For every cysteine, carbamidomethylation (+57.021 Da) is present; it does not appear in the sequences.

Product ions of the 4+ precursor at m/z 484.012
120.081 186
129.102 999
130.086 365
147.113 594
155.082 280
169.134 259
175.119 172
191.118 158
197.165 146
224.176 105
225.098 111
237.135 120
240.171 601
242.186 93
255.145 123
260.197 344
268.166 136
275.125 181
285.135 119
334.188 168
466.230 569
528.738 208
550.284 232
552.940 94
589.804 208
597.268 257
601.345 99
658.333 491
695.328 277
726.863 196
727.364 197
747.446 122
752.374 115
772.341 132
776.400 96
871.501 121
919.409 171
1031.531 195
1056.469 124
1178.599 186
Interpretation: [+43.0058]-KLPVHHFCTQRPEIK
Confidence: secure
Could also be: none
PTMs: carbamylation on the N-terminus
Chemical formula: C86H137N27O22S
Calculated monoisotopic mass: 1932.0152 Da
Bond coverage: 9 of 14
From protein: Schlafen family member 5 (SLFN5, Q08AF3)
Residues: 261-275
Species: Homo sapiens
Observed mass: 1932.019 Da
Stretches of unproven order: K1-L2, T9-E13
Identified fragments: 147.11 y(1) | 260.20 y(2) | 871.50 y(7) | 1031.53 y(8) | 1178.60 y(9) | 589.80 y(9) 2+ | 658.33 y(10) 2+ | 726.86 y(11) 2+ | 776.40 y(12) 2+ | 550.28 y(13) 3+ | 129.10 y(1)-H2O | 130.09 y(1)-NH3 | 242.19 y(2)-H2O | 268.17 b(2)-NH3 | 601.35 b(5)-NH3 | 334.19 internal-PVH | 120.08 imm F | 727.36 y(11) 2+ isotope

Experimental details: Species: Homo sapiens. Sample conditions: clinical group: histologically normal; time: adult; material: CD4+ T cells; extract: basic reversed-phase peptide fractionation; method: basic reversed-phase fractionation, LTQ Orbitrap Elite; fraction: 21. Proteolysis: trypsin. Fragment ions were generated by HCD.